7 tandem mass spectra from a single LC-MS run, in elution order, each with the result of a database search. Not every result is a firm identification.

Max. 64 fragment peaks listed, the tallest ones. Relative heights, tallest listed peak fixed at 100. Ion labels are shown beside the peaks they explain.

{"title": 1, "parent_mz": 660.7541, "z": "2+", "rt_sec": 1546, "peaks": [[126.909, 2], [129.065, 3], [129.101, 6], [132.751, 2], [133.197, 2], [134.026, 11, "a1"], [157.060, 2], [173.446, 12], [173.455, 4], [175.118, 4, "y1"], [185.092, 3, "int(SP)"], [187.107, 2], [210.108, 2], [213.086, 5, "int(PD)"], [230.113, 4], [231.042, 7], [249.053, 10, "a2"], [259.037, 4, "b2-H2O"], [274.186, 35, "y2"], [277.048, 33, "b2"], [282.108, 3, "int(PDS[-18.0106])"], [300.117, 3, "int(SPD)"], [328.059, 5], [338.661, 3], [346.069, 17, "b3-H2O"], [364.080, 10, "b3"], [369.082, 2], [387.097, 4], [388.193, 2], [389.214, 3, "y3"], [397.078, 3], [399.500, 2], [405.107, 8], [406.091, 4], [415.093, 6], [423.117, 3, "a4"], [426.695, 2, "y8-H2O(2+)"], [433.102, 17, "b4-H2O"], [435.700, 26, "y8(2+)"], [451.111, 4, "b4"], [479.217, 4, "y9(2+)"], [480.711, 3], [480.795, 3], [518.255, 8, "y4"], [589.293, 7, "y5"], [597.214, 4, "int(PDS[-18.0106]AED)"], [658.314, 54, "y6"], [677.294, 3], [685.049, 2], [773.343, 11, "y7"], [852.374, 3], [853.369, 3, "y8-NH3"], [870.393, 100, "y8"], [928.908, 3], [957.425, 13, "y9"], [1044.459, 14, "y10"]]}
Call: C[+58.0055]DSSPDS[-18.0106]AEDVR (0.90)

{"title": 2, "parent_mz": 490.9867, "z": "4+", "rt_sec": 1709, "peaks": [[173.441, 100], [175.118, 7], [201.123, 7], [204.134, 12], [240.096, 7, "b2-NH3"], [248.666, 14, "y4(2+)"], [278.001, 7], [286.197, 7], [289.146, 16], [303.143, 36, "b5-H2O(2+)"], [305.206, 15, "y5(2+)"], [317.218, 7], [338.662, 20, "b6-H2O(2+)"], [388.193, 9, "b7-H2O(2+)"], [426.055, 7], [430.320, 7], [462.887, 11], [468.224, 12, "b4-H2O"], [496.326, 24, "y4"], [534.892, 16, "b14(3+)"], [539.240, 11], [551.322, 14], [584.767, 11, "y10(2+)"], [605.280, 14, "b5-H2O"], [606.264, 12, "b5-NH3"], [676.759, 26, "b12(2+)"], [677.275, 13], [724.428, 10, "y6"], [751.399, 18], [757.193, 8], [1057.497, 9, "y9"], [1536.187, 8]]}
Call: QQTQHAVE[-18.0106]GDC[+58.0055]DIHVLK (0.55); alternatively QQT[-18.0106]QHAVEGDC[+58.0055]DIHVLK (0.25); alternatively QQTQHAVEGD[-18.0106]C[+58.0055]DIHVLK (0.05)
The fragments leave the site open.

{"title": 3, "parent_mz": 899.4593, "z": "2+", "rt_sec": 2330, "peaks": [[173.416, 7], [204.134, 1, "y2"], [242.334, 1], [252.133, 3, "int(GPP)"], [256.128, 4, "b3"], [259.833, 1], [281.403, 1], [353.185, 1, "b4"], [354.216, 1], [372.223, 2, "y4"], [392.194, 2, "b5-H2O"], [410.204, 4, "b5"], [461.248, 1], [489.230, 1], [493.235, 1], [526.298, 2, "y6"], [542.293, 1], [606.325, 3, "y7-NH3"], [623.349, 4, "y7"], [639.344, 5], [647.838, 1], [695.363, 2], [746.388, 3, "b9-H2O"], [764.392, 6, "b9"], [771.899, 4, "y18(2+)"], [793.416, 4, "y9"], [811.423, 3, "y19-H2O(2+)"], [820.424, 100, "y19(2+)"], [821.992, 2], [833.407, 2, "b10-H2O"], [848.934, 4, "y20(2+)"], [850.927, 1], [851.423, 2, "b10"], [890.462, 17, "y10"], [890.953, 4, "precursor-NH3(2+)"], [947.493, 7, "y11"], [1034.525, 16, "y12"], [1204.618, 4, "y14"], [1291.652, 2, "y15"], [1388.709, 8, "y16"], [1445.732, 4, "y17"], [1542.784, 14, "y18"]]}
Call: TGPPGPSGISGPP[+15.9949]GPPGPAGK (0.40); alternatively TGPPGPSGISGPPGPP[+15.9949]GPAGK (0.30)
The fragments leave the site open.

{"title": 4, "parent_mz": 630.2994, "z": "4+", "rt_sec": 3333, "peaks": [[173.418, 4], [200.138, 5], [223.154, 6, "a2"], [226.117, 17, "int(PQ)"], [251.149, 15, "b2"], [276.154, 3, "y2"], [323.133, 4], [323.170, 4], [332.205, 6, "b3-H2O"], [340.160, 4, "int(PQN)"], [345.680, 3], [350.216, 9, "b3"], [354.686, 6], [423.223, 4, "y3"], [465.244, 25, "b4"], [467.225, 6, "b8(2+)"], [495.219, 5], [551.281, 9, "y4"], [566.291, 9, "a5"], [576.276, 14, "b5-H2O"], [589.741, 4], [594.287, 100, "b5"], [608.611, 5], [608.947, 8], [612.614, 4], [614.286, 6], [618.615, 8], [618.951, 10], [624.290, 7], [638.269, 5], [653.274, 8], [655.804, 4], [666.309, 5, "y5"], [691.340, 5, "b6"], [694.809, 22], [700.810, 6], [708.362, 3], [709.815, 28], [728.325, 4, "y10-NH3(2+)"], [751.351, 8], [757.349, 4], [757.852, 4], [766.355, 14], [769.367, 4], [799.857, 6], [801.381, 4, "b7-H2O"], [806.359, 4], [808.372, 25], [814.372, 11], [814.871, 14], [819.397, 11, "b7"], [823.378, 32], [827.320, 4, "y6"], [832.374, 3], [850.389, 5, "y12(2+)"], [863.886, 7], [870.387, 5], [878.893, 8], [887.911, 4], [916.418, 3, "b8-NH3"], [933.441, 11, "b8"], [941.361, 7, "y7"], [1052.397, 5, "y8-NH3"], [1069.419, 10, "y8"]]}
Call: HLVDEPQNLIK[+162.0528]QNC[+58.0055]DQFEK (0.70)

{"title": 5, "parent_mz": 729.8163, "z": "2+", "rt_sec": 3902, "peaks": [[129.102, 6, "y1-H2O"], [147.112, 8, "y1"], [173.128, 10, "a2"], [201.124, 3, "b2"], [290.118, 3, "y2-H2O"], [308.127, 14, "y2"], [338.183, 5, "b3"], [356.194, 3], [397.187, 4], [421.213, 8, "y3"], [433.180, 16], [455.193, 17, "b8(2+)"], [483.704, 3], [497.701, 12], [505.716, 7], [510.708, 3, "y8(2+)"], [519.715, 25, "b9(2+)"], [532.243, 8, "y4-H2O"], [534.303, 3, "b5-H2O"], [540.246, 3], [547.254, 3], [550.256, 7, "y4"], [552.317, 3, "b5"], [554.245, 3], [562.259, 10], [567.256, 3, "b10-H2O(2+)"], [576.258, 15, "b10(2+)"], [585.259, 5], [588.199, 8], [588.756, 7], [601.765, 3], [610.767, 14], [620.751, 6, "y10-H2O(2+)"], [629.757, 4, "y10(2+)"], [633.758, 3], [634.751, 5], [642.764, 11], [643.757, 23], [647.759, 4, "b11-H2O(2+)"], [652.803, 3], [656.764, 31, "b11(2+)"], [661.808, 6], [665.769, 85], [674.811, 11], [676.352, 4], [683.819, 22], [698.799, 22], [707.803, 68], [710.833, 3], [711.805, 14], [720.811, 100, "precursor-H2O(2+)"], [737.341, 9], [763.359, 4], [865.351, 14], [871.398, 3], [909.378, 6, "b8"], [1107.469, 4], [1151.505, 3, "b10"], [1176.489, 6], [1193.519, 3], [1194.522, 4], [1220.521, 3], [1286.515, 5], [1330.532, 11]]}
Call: SLHTLFGDELC[+58.0055]K plus a calcium ion in place of two protons (+37.947 Da), site not determined (0.90)

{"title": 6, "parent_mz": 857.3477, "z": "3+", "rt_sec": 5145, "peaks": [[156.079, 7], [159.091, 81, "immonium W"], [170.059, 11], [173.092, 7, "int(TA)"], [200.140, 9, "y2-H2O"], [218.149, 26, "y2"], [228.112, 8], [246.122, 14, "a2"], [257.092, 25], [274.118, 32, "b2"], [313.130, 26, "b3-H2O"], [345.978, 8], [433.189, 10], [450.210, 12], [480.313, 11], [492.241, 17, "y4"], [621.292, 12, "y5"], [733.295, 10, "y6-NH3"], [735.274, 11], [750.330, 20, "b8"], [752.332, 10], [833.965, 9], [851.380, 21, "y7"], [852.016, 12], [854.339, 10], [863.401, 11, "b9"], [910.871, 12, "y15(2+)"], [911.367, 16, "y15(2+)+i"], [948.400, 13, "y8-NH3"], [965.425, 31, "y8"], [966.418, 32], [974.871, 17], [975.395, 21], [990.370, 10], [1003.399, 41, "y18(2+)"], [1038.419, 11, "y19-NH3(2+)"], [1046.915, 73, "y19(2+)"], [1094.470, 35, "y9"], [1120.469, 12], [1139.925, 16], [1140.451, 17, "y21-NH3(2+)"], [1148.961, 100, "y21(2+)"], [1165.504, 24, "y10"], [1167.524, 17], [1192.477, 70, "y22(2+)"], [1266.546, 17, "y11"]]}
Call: WSGFSGGAIEC[+58.0055]ETAENTEEC[+58.0055]IAK with a sodium ion in place of a proton (+21.982 Da); the site is not settled (0.90)

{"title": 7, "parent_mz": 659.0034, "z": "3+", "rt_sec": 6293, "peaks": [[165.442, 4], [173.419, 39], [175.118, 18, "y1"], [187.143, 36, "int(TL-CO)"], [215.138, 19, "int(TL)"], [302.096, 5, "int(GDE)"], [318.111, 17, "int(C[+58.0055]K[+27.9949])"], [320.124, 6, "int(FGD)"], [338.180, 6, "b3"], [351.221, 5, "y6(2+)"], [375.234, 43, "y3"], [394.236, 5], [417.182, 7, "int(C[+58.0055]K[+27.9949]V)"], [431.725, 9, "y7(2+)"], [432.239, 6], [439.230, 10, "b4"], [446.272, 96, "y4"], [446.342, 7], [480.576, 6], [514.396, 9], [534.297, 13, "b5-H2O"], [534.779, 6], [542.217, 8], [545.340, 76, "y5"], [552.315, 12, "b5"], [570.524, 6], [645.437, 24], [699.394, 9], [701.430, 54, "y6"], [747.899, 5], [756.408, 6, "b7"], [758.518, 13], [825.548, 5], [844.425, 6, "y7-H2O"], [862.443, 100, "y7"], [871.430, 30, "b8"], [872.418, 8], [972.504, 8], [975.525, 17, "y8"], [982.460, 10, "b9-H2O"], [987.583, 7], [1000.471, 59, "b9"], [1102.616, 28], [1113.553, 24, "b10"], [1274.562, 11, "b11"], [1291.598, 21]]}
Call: SLHTLFGDELC[+58.0055]K[+27.9949]VASLR (0.90)

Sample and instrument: The specimen is from Homo sapiens. The study tests whether conditioned medium from human adipose-derived mesenchymal stromal cells promotes fibrosis resolution in vitro, and whether cytokine priming of the cells enhances this effect. The secreted proteome of resting and cytokine-primed stromal cell conditioned medium from four donors was profiled by label-free LC-MS/MS. The sample: strain: adipose-derived mesenchymal stromal cells; material: conditioned medium; treatment: none (resting); extract: proteins retained on 3 kDa filter. The peptides result from digestion with trypsin. Measurements were performed with Orbitrap Fusion as the instrument.